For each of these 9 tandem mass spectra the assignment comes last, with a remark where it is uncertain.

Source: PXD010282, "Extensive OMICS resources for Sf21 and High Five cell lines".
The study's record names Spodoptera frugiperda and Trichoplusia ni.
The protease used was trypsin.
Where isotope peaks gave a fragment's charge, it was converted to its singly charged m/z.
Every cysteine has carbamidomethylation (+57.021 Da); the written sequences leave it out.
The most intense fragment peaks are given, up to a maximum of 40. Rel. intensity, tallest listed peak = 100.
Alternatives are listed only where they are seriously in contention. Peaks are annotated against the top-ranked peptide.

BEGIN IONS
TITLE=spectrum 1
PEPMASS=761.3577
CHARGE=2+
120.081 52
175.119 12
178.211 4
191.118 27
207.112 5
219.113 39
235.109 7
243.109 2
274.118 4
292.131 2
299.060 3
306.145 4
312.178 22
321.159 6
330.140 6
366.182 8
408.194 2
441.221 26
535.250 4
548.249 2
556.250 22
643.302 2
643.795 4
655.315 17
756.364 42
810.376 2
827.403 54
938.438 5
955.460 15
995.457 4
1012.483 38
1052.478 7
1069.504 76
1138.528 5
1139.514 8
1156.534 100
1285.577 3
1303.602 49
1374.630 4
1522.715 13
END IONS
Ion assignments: {"175.12": "y1", "312.18": "y2", "441.22": "y3", "556.25": "y4", "655.32": "y5", "756.36": "y6", "827.40": "y7", "955.46": "y8", "1012.48": "y9", "1069.50": "y10", "535.25": "y10 2+", "1156.53": "y11", "1303.60": "y12", "1374.63": "y13", "219.11": "b2", "366.18": "b3", "810.38": "y7-NH3", "938.44": "y8-NH3", "995.46": "y9-NH3", "1052.48": "y10-NH3", "1138.53": "y11-H2O", "1139.51": "y11-NH3", "643.30": "y12-H2O 2+", "643.80": "y12-NH3 2+", "191.12": "a2", "207.11": "FS-CO internal", "235.11": "FS internal", "243.11": "GGQ internal", "274.12": "FSG-H2O internal", "292.13": "FSG internal", "306.15": "AFS internal", "330.14": "SGGQ internal", "120.08": "immonium F"}
Candidates, best first:
1. FAFSGGQATVDEHR, probability 99%

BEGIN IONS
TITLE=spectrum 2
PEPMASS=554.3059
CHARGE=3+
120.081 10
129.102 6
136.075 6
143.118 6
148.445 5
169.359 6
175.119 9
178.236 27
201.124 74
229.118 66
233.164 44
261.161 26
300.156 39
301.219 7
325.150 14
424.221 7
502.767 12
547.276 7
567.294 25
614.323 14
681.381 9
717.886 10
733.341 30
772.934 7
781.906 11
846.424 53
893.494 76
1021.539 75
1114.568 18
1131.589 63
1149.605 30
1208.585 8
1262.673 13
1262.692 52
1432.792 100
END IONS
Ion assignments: {"175.12": "y1", "893.49": "y7", "1021.54": "y8", "1149.61": "y9", "1262.69": "y10", "681.38": "y11 2+", "1432.79": "y12", "229.12": "b2", "300.16": "b3", "502.77": "y8-NH3 2+", "1131.59": "y9-H2O", "201.12": "a2", "136.08": "immonium Y"}
Candidates, best first:
1. VEAVLQQGQEYLKR, probability 99%

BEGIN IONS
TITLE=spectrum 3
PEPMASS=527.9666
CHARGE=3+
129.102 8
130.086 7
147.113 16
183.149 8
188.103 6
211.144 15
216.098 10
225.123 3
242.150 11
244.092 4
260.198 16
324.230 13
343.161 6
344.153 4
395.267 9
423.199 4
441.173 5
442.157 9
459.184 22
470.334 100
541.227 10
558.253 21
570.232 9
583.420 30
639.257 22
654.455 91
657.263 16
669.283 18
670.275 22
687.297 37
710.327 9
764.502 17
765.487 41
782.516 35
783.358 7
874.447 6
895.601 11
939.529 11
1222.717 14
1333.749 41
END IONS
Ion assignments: {"147.11": "y1", "260.20": "y2", "470.33": "y4", "583.42": "y5", "654.46": "y6", "782.52": "y7", "895.60": "y8", "216.10": "b2", "344.15": "b3", "459.18": "b4", "558.25": "b5", "687.30": "b6", "129.10": "y1-H2O", "130.09": "y1-NH3", "765.49": "y7-NH3", "441.17": "b4-H2O", "442.16": "b4-NH3", "541.23": "b5-NH3", "669.28": "b6-H2O", "670.28": "b6-NH3", "783.36": "b7-NH3", "188.10": "a2", "183.15": "LP-CO internal", "211.14": "LP internal", "242.15": "LQ internal", "244.09": "QD internal", "324.23": "LPL internal", "343.16": "QDV internal", "395.27": "ALPL internal"}
Candidates, best first:
1. NTQDVELQALPLLK, probability 99%

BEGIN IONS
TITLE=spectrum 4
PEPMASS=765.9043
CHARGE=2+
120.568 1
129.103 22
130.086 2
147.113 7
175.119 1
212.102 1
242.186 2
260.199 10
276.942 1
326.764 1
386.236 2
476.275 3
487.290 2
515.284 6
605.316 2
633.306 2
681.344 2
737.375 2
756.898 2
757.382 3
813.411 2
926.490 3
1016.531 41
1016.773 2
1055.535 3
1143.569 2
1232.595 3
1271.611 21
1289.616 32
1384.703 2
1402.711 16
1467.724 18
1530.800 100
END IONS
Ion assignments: {"147.11": "y1", "260.20": "y2", "476.28": "y4", "605.32": "y5", "1016.53": "y9", "1232.60": "y11", "1289.62": "y12", "1402.71": "y13", "242.19": "b2", "386.24": "b4", "515.28": "b5", "813.41": "b8", "926.49": "b9", "1055.54": "b10", "1271.61": "b12", "1384.70": "b13", "129.10": "y1-H2O", "130.09": "y1-NH3", "487.29": "a5", "756.90": "parent-H2O 2+", "757.38": "parent-NH3 2+", "1530.80": "parent", "212.10": "PN internal"}
Candidates, best first:
1. KLGSEPNSIESEIK, probability 99%

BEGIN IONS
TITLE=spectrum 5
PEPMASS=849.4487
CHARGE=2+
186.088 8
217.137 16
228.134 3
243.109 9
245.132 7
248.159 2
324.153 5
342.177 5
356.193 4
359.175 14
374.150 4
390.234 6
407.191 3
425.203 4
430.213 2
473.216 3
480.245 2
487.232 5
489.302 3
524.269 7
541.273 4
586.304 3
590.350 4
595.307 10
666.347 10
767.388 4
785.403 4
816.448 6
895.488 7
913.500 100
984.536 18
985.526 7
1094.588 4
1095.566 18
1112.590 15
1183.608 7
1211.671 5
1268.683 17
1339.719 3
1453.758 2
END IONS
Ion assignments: {"248.16": "y2", "390.23": "y4", "489.30": "y5", "590.35": "y6", "816.45": "y8", "913.50": "y9", "984.54": "y10", "1112.59": "y11", "1211.67": "y12", "1268.68": "y13", "1339.72": "y14", "1453.76": "y15", "245.13": "b2", "359.18": "b3", "430.21": "b4", "487.23": "b5", "586.30": "b6", "785.40": "b8", "895.49": "y9-H2O", "1094.59": "y11-H2O", "1095.57": "y11-NH3", "767.39": "b8-H2O", "217.14": "a2", "186.09": "NA internal", "228.13": "IN internal", "243.11": "NAG internal", "324.15": "PPE internal", "342.18": "NAGV internal", "356.19": "INAG internal", "425.20": "PPET internal", "524.27": "PPETV internal", "595.31": "PPETVA internal"}
Candidates, best first:
1. MINAGVQAPPETVAATK, probability 99%

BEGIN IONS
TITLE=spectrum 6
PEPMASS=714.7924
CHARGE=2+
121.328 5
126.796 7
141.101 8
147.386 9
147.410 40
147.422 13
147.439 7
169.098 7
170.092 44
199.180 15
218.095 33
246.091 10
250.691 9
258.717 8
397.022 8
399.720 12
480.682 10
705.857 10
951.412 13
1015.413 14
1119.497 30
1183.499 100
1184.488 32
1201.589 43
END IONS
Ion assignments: {"1015.41": "y8", "1183.50": "y10", "246.09": "b2", "951.41": "y8-CH4SO", "1119.50": "y10-CH4SO", "218.10": "a2"}
Candidates, best first:
1. NMPAADM[+15.9949]EQYDK, probability 60%
2. anything else, probability 40%

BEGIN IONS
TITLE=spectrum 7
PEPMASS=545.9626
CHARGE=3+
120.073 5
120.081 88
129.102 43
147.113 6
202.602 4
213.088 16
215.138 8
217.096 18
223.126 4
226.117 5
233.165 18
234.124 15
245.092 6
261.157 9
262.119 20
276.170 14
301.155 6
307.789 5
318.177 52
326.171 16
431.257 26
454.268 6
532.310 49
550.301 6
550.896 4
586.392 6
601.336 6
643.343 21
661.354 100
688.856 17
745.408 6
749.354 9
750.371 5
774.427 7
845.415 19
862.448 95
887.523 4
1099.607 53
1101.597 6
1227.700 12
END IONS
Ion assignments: {"147.11": "y1", "261.16": "y2", "318.18": "y3", "431.26": "y4", "532.31": "y5", "661.35": "y6", "774.43": "y7", "887.52": "y8", "1099.61": "y10", "550.30": "y10 2+", "1227.70": "y11", "262.12": "b2", "749.35": "b6", "862.45": "b7", "129.10": "y1-H2O", "301.16": "y3-NH3", "643.34": "y6-H2O", "245.09": "b2-NH3", "845.42": "b7-NH3", "234.12": "a2", "213.09": "PD internal", "215.14": "TI internal", "276.17": "FK internal", "326.17": "PDL internal", "454.27": "KPDL internal", "120.08": "immonium F"}
Candidates, best first:
1. FNFKPDLIETIGNK, probability 99%

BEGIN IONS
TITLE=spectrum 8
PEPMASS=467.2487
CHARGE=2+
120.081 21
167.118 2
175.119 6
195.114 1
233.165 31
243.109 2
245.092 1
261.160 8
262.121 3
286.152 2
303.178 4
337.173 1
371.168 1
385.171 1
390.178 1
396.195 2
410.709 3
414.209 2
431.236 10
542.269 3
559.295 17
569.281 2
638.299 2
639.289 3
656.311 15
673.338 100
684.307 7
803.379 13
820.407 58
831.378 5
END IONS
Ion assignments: {"175.12": "y1", "303.18": "y2", "431.24": "y3", "559.30": "y4", "673.34": "y5", "337.17": "y5 2+", "820.41": "y6", "410.71": "y6 2+", "261.16": "b2", "286.15": "y2-NH3", "414.21": "y3-NH3", "542.27": "y4-NH3", "656.31": "y5-NH3", "803.38": "y6-NH3", "233.17": "a2", "243.11": "NQ internal", "262.12": "FN internal", "371.17": "NQQ internal", "390.18": "FNQ internal", "120.08": "immonium F"}
Candidates, best first:
1. IFNQQQR, probability 99%

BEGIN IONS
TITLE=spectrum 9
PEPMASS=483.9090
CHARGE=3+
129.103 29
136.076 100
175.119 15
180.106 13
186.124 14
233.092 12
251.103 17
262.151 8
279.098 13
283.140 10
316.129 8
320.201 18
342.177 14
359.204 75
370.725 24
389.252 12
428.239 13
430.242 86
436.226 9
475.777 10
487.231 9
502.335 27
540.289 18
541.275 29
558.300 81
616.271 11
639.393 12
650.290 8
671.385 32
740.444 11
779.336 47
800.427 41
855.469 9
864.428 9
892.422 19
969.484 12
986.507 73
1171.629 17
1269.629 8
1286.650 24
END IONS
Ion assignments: {"175.12": "y1", "262.15": "y2", "359.20": "y3", "180.11": "y3 2+", "430.24": "y4", "558.30": "y5", "671.39": "y6", "800.43": "y7", "986.51": "y8", "1171.63": "y10", "1286.65": "y11", "279.10": "b2", "650.29": "b5", "779.34": "b6", "892.42": "b7", "342.18": "y3-NH3", "540.29": "y5-H2O", "541.28": "y5-NH3", "969.48": "y8-NH3", "1269.63": "y11-NH3", "251.10": "a2", "864.43": "a7", "186.12": "GK internal", "316.13": "WE internal", "487.23": "DGKW internal", "136.08": "immonium Y"}
Candidates, best first:
1. YDGKWEIQAPSR, probability 99%